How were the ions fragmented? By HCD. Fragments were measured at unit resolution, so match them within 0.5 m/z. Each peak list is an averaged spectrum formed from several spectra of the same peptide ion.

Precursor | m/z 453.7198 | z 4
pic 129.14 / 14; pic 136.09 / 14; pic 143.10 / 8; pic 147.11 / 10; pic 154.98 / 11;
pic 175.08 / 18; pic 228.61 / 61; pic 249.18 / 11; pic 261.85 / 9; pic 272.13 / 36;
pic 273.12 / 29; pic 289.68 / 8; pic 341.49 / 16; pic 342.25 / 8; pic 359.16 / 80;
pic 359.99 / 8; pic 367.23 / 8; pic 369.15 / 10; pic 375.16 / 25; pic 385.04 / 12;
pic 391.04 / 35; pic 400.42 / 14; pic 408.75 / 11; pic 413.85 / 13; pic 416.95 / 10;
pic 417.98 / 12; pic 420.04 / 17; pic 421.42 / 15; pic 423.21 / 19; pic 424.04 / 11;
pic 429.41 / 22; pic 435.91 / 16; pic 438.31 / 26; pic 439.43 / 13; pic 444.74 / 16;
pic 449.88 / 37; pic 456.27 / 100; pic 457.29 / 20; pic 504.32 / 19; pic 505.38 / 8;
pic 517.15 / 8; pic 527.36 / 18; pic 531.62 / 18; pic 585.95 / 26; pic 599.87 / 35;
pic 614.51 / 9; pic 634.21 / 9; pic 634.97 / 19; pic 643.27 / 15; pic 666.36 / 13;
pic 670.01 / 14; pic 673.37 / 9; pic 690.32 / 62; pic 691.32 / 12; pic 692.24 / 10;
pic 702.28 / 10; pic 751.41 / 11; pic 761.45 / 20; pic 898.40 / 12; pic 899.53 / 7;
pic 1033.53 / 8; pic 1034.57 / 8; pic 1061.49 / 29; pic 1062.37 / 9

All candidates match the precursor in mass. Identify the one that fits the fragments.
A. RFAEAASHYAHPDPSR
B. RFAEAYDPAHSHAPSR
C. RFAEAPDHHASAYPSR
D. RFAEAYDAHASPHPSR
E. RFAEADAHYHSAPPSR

Answer: E
Matched b and y ion counts: 11 for A, 7 for B, 11 for C, 11 for D and 21 for E.

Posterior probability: 99%
Assignments: a1 (129.14), Imm-Y (136.09), y1 (175.08), y4²⁺ (228.61), y3 (359.16), y3+i (359.99), b3 or y10³⁺ (375.16), b8²⁺ (449.88), y4 (456.27), y4+i (457.29), b4 (504.32), b4+i (505.38), y9-H2O²⁺ (517.15), y5 (527.36), b10²⁺ (599.87), b11²⁺ (643.27), b6 (690.32), b6+i (691.32), y7 (751.41), b7 (761.45), b8 (898.40), b8+i (899.53), y9-H2O or a9 (1033.53), b9 (1061.49), b9+i (1062.37)